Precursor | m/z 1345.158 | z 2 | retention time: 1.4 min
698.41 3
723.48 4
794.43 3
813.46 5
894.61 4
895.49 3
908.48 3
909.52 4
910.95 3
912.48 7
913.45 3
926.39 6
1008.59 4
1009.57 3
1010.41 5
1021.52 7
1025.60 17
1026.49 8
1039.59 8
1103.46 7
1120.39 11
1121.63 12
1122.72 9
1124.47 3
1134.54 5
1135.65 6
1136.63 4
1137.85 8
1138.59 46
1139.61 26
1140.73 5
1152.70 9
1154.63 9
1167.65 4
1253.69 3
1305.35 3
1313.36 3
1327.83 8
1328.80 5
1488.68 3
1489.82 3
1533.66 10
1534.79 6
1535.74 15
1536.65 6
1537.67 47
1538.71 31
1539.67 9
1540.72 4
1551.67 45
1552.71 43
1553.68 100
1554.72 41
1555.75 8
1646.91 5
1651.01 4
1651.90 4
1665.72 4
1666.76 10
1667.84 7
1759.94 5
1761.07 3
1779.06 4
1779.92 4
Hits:
#1 IDSM[Oxidation]M[Oxidation]NGQVKVQGMPDINKLPADR - 0.90
PTMs: oxidation on M4 and oxidation on M5; Monoisotopic mass: 2688.3033 Da; Observed mass: 2688.301 Da; Order not shown by the fragments: I1-K10, V11-M14, P15-D16, N18-R24
Ions assigned: y(7) at 813.46 | y(8)-H2O at 908.48 | y(8) at 926.39 | y(10)-H2O at 1120.39 | y(10)-NH3 at 1121.63 | y(10)-NH3 13C at 1122.72 | y(10) at 1138.59 | y(10) 13C at 1139.61 | b(14)-H2O at 1533.66 | b(14)-H2O 13C at 1534.79 | y(14)-H2O at 1535.74 | y(14)-H2O 13C at 1536.65 | b(14) at 1551.67 | b(14) 13C at 1552.71 | y(14) at 1553.68 | y(14) 13C at 1554.72

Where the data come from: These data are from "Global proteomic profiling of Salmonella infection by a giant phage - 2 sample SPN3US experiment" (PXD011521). Digested with trypsin. Instrument for these spectra: LTQ Orbitrap Velos. Expect fragment mass errors of up to 0.5 m/z.